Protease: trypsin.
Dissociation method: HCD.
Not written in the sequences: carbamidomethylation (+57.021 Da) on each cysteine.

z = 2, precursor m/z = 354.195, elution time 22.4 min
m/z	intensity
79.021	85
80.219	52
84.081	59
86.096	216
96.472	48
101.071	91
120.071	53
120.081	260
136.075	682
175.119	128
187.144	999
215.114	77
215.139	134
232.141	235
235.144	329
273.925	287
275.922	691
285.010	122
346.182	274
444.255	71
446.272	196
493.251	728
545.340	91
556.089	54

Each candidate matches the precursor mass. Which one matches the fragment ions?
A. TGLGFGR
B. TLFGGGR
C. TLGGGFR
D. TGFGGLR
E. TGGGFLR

B, peptide TLFGGGR.

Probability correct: 0.98
Labelled peaks: y1 175.119, y2 232.141, y4 346.182, y5 493.251, b2 215.139, y2-NH3 215.114, a2 187.144, Imm-L/I 86.096, Imm-F 120.081